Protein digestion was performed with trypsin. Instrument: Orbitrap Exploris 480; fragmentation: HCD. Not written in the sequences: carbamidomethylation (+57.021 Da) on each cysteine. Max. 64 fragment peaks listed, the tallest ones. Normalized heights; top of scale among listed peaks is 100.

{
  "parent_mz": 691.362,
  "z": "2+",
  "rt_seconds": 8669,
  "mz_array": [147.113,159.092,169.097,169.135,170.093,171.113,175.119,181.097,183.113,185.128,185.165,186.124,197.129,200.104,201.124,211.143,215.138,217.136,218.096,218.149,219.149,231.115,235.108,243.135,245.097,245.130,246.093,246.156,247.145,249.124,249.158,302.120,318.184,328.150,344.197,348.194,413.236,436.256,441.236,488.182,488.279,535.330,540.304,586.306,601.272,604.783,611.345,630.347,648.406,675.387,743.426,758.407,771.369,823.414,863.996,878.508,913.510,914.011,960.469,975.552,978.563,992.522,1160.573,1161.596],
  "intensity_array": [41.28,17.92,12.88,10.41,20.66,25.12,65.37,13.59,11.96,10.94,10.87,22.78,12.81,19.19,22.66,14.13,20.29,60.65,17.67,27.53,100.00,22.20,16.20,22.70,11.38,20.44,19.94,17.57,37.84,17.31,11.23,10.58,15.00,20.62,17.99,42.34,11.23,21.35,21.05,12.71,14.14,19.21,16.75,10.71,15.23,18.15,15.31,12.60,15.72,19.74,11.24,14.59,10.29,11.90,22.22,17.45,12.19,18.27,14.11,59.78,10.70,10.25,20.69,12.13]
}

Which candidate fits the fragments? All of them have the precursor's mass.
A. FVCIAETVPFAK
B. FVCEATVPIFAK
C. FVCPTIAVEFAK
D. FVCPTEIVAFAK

FVCPTEIVAFAK, choice D.

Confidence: secure
Interpreted peaks:
a2: 219.149
y9: 975.552
y3-NH3: 348.194
y1: 147.113
b2: 247.145
y2: 218.149
y2-NH3: 201.124
y4: 436.256
internal PTEI: 441.236
internal PTE: 328.150
y5: 535.330
y8: 878.508
internal PTEIV: 540.304
y6: 648.406
internal PTEIVA: 611.345
internal VAF: 318.184
y9++: 488.279
internal CPTE: 488.182